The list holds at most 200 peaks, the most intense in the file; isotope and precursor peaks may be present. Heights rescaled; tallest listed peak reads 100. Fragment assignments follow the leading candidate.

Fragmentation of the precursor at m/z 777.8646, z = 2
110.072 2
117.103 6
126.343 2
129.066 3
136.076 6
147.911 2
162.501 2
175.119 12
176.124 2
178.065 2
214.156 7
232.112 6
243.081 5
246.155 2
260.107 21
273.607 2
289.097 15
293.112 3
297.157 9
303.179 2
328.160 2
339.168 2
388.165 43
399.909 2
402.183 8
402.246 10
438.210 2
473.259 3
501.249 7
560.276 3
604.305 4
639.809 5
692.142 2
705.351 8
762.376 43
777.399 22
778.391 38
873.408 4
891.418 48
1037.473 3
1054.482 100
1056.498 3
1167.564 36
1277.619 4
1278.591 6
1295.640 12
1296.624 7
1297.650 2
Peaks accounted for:
ion	m/z
y1	175.119
y2	303.179
y3	402.246
y5	604.305
y6	705.351
y7	762.376
y8	891.418
y9	1054.482
y10	1167.564
b2	260.107
b3	388.165
b4	501.249
y8-H2O	873.408
y11-H2O	1277.619
y11-NH3	1278.591
a2	232.112
internal C[Carbamidomethyl]Q	289.097
internal YE	293.112
internal C[Carbamidomethyl]QI	402.183
immonium Y	136.076
y1 isotope	176.124
Possible sequences: {"VC[Carbamidomethyl]QIYEGTSDVQR": 0.99}
Molecular formula: C64H103N19O24S | Mass error: +0.2 ppm | Share of listed intensity explained: 72% | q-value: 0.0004 | Precursor neutral mass: 1553.715 Da | Order not fixed by the main ion series: V1-C2, S9-D10

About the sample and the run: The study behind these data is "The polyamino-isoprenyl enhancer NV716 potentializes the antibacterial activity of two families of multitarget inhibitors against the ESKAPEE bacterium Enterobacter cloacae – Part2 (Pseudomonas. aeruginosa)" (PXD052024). Species: Pseudomonas aeruginosa BWHPSA046. Experimental condition: strain: PAO1; material: total cell lysate; extract: streptavidin enrichment of desthiobiotin-clicked proteins. Proteins were digested with trypsin. Instrument used: Q Exactive Plus. Multiply charged fragments may be listed at their singly charged m/z, since the data were charge-deconvoluted.